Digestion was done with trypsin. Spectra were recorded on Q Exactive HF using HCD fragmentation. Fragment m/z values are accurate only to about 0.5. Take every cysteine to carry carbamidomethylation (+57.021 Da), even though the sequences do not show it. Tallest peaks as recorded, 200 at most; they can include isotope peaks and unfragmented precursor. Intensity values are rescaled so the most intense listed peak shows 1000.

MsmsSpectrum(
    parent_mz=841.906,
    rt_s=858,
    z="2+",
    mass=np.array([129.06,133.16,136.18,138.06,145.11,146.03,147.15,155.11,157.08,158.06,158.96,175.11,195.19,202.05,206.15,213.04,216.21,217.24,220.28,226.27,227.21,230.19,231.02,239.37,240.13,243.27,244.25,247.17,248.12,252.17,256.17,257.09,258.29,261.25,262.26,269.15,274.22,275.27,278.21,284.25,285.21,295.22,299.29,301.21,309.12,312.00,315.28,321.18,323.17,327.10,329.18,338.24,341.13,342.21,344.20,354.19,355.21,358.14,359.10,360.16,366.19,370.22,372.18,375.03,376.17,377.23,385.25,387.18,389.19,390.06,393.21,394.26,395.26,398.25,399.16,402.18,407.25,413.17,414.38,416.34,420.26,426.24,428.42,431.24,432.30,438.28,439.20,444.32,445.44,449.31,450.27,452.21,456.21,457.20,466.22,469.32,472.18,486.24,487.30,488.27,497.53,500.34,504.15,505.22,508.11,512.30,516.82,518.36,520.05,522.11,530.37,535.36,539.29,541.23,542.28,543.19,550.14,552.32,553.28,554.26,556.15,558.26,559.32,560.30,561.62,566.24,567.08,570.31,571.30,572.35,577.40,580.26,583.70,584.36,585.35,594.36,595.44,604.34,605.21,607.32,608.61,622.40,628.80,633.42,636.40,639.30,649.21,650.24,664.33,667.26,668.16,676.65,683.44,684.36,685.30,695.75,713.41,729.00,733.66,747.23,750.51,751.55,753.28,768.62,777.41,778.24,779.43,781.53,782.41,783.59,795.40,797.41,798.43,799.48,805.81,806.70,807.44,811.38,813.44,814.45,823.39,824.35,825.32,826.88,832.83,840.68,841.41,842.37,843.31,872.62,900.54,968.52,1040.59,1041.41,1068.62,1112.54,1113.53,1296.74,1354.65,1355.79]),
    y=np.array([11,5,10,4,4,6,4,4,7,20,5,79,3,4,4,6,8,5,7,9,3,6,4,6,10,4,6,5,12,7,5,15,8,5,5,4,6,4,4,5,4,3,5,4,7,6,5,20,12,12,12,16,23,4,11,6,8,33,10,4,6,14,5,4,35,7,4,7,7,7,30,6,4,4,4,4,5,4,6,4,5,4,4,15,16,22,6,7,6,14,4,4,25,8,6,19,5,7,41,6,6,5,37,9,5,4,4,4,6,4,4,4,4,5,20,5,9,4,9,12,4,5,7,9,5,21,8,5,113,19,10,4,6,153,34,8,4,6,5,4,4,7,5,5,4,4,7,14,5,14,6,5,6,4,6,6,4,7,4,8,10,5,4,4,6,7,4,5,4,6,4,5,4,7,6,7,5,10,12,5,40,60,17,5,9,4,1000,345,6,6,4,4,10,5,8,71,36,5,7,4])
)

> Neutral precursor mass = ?
1681.797 Da, found by subtracting 1.00728 from the m/z and multiplying the difference by 2.

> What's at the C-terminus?
That is arginine (R).

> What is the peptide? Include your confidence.
ATRPASTSQPDPSPDR [almost certain, 99%]

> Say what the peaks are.
145.11: a2 | 155.11: b2-H2O | 158.06: y1-NH3 | 175.11: y1 | 301.21: a3 | 329.18: b3 | 370.22: y3-NH3 | 387.18: y3 | 426.24: b4 | 469.32: a5 | 566.24: b6-H2O | 567.08: b6-H2O iso1 | 571.30: y5 | 572.35: y5 iso1 | 584.36: b6 | 585.35: b6 iso1 | 667.26: b7-H2O | 668.16: b7-H2O iso1 | 685.30: b7 | 900.54: b9 | 1112.54: b11 | 1113.53: b11 iso1 | 1354.65: y13 | 1355.79: y13 iso1

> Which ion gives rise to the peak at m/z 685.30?
For m/z 685.30, the assignment is b7: the first 7 residues (ATRPAST), charge 1+.

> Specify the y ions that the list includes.
y1, y3, y5 and y13.

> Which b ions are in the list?
b3, b4, b6, b7, b9 and b11.